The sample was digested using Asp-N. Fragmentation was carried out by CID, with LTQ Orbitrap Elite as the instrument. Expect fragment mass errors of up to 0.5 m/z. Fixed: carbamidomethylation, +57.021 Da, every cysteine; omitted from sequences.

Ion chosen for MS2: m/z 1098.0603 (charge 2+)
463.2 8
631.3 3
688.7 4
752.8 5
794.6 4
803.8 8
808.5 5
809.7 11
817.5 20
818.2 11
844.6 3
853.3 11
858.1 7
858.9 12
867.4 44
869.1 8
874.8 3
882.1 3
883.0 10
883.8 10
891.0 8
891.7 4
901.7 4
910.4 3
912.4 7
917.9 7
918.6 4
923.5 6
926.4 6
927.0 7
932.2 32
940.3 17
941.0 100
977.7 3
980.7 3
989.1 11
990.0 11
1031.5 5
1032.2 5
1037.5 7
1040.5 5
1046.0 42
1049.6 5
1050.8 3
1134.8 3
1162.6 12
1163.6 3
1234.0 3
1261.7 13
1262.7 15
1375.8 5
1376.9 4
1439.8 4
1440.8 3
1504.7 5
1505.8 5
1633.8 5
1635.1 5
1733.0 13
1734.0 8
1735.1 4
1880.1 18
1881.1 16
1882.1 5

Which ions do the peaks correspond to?
463.2 y4, 817.5 b13++, 867.4 b14++, 912.4 b7, 989.1 b16++, 1031.5 b8-H2O, 1046.0 b17++, 1049.6 b8, 1050.8 b8 M+1, 1162.6 b9, 1163.6 b9 M+1, 1261.7 b10, 1375.8 b11, 1376.9 b11 M+1, 1439.8 y12, 1440.8 y12 M+1, 1504.7 b12, 1505.8 b12 M+1, 1633.8 b13, 1733.0 b14, 1734.0 b14 M+1, 1880.1 b15, 1881.1 b15 M+1

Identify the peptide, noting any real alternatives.
DSKYYVRHLVNEEVFPLS
P(correct): 0.99

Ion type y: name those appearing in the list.
y4 and y12.

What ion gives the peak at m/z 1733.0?
m/z 1733.0 represents b14, namely the first 14 residues (DSKYYVRHLVNEEV), charge 1+.